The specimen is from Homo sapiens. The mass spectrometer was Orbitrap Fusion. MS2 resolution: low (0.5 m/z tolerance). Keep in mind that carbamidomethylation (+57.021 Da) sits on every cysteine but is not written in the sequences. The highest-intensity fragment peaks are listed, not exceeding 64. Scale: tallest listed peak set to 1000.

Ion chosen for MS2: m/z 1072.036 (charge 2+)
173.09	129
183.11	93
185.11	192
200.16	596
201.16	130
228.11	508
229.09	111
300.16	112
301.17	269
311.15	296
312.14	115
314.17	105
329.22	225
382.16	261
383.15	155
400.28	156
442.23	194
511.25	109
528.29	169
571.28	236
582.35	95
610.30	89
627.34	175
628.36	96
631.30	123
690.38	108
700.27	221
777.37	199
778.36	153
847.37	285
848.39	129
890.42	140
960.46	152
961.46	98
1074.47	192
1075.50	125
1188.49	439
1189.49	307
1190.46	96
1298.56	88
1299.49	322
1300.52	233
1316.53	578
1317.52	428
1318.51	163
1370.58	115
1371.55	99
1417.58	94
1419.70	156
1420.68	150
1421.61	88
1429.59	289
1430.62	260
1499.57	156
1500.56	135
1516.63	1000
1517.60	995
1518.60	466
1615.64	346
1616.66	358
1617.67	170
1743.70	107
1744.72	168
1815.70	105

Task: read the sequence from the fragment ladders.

The precursor, m/z 1072.036 with charge state 2+, has neutral mass 2142.057 Da.

y ladder (C-terminus first), start = water + proton (19.018):
y 185.11: +166.09 = a stretch of undetermined residues
y 314.17: +129.06 = E
y 442.23: +128.06 = K/Q
y 571.28: +129.05 = E
y 700.27: +128.99 = E
y 847.37: +147.10 = F
y 960.46: +113.09 = L/I
y 1074.47: +114.01 = N
y 1188.49: +114.02 = N
y 1316.53: +128.04 = K/Q
y 1429.59: +113.06 = L/I
y 1516.63: +87.04 = S
y 1615.64: +99.01 = V
y 1743.70: +128.06 = K/Q
Difference between MH+ and the last y ion: 399.36 = a stretch of undetermined residues

Here is the b series, read from the N-terminus and starting from a proton (1.007):
b2 228.11: +227.10 = maybe A + R, or K/Q + V, or L/I + N; order not shown
b3 329.22: +101.11 = T
b4 400.28: +71.06 = A
b5 528.29: +128.01 = K/Q
b6 627.34: +99.05 = V

That gives [gap 227.10]TA(K/Q)VSL(K/Q)NNLFEE(K/Q)E[gap 166.09]; these steps do not settle the rest. L stands for leucine or isoleucine, which have the same mass.

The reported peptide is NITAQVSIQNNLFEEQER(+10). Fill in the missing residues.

NI accounts for the 227.10 gap (calc. 227.127).
R(+10) accounts for the 166.09 gap (calc. 166.109).
Its calculated mass is 2142.058 Da, and the precursor gives 2142.057.

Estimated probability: 99%
Peak annotations: [(1516.63, "y12"), (1517.60, "y12 isotope"), (200.16, "a2"), (1316.53, "y10"), (228.11, "b2"), (1188.49, "y9"), (1317.52, "y10 isotope"), (1616.66, "y13 isotope"), (1615.64, "y13"), (1189.49, "y9 isotope"), (311.15, "b3-H2O"), (1429.59, "y11"), (847.37, "y6"), (301.17, "a3"), (382.16, "b4-H2O"), (1430.62, "y11 isotope"), (571.28, "y4"), (329.22, "b3"), (700.27, "y5"), (442.23, "y3"), (185.11, "y1"), (1074.47, "y8"), (627.34, "b6"), (528.29, "b5"), (1499.57, "y12-NH3"), (400.28, "b4"), (960.46, "y7"), (1500.56, "y12-NH3 isotope"), (848.39, "y6 isotope"), (1075.50, "y8 isotope"), (511.25, "b5-NH3"), (1743.70, "y14"), (314.17, "y2"), (961.46, "y7 isotope"), (628.36, "b6 isotope"), (610.30, "b6-NH3"), (1298.56, "y10-H2O")]